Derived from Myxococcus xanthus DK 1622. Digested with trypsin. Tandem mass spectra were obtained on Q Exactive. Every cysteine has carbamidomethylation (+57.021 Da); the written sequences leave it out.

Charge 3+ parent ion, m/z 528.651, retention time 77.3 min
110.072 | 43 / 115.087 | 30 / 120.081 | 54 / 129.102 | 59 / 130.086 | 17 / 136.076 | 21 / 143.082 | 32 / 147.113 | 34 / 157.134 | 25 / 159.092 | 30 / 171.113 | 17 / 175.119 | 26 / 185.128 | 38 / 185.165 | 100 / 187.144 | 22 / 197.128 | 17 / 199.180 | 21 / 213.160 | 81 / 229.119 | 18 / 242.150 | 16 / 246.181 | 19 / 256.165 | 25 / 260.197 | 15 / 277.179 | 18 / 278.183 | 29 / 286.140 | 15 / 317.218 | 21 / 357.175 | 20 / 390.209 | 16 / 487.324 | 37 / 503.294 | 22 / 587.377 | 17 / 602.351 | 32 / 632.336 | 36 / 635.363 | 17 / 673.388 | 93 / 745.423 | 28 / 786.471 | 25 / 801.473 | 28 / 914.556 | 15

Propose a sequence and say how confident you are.
VLLAAAGTTIADGIAVK
Certainty: very strong

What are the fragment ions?
y1-H2O at 129.10, y1-NH3 at 130.09, y1 at 147.11, a2 at 185.17, b2 at 213.16, GIA internal at 242.15, y2 at 246.18, LAA internal at 256.17, DGI internal at 286.14, y3 at 317.22, IADG internal at 357.18, y5 at 487.32, y6 at 602.35, y7 at 673.39, y8 at 786.47

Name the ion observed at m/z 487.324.
Ion: y5. m/z: 487.324. Corresponds to the last 5 residues (GIAVK), charge 1+.

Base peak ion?
The ion a2 accounts for m/z 185.165: the first 2 residues (VL), charge 1+, minus CO.

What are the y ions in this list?
y1, y2, y3, y5, y6, y7 and y8.